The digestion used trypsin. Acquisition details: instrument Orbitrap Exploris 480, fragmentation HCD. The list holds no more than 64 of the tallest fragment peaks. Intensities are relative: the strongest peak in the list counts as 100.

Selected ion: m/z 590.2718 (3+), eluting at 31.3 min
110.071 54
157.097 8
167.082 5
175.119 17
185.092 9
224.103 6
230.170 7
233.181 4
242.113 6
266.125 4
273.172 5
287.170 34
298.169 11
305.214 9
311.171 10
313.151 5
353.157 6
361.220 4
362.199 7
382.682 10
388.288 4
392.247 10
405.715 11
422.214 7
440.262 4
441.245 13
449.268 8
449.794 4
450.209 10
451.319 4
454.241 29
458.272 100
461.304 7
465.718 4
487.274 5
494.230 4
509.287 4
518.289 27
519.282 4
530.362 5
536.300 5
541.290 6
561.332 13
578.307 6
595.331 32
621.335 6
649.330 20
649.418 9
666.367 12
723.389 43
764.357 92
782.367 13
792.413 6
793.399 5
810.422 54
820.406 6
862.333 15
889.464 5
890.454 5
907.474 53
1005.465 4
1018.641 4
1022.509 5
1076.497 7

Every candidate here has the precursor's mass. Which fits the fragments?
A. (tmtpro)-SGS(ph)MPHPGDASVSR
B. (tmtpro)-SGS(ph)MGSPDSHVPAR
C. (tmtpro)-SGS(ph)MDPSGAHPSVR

(tmtpro)-SGS(ph)MDPSGAHPSVR, labeled C.

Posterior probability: 99%
Assignments: 110.071 is imm. H; 157.097 is PS-CO internal; 167.082 is PS-H2O internal; 175.119 is y1+; 185.092 is PS internal; 224.103 is PSG-H2O internal; 242.113 is PSG internal; 266.125 is GAH internal; 298.169 is y5++; 305.214 is intact tag; 313.151 is PSGA internal; 353.157 is SGAH internal; 361.220 is y3+; 362.199 is y7++; 392.247 is b1+; 405.715 is y8++; 440.262 is y4-H2O+; 441.245 is y4-NH3+; 449.268 is b2+; 450.209 is PSGAH internal; 454.241 is y9++; 458.272 is y4+; 518.289 is b3-H3PO4+; 578.307 is y5-NH3+; 595.331 is y5+; 649.330 is b4-H3PO4+; 666.367 is y6+; 723.389 is y7+; 764.357 is b5-H3PO4+; 792.413 is y8-H2O+; 793.399 is y8-NH3+; 810.422 is y8+; 862.333 is b5+; 889.464 is y9-H2O+; 890.454 is y9-NH3+; 907.474 is y9+; 1005.465 is b8-H3PO4+; 1022.509 is y10+; 1076.497 is b9-H3PO4+